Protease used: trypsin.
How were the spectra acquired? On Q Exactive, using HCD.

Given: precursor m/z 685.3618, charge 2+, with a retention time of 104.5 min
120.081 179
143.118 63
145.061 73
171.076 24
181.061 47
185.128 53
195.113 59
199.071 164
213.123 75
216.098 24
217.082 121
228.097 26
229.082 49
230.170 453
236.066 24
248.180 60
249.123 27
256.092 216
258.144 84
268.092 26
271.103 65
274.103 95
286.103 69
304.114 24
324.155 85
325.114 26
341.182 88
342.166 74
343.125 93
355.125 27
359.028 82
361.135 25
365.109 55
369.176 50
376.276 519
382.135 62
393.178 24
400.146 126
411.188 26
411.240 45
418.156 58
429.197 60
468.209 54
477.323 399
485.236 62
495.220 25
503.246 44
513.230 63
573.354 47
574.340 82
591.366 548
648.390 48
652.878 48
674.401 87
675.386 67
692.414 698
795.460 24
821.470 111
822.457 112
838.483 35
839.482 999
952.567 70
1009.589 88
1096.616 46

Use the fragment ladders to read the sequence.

At charge 2+, a precursor m/z of 685.3618 gives a neutral mass of 1368.709 Da.

The y-ion series, read from the C-terminus, with a start of 19.018 (water plus a proton):
y1 376.276: +357.258 = K(+229.16)
y2 477.323: +101.047 = T
y3 591.366: +114.043 = N
y4 692.414: +101.048 = T
y5 839.482: +147.068 = F
y6 952.567: +113.085 = L/I
y7 1009.589: +57.022 = G
y8 1096.616: +87.027 = S
Step from the final y ion to the whole peptide (MH+): 273.10 = possibly C(+57.02) + L/I, or S + W

Take a proton (1.007) as the start and read the b series from the N-terminus:
b2 145.061: +144.054 = possibly G + S
b3 274.103: +129.042 = E
b4 361.135: +87.032 = S
b5 418.156: +57.021 = G

Together the steps give [144.054]ESGLFTNTK[TMT6plex], with each open stretch written as its mass. L is written for L/I.

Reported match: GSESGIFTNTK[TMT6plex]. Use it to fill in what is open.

144.054 = GS (calculated 144.053)
The peptide's calculated mass is 1368.709 Da.

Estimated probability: 99%
Fragment assignments:
120.08: Imm-F
145.06: b2+
199.07: int(SE-H2O)
216.10: int(TN)
217.08: int(SE)
230.17: tag ion
249.12: int(FT)
256.09: b3-H2O+
258.14: int(SGI)
274.10: b3+
286.10: int(SES-H2O)
304.11: int(SES)
343.13: b4-H2O+
361.14: b4+
376.28: y1+
400.15: b5-H2O+
411.24: y5-H2O++
418.16: b5+
477.32: y2+
513.23: b6-H2O+
573.35: y3-H2O+
574.34: y3-NH3+
591.37: y3+
674.40: y4-H2O+
675.39: y4-NH3+
692.41: y4+
821.47: y5-H2O+
822.46: y5-NH3+
839.48: y5+
952.57: y6+
1009.59: y7+
1096.62: y8+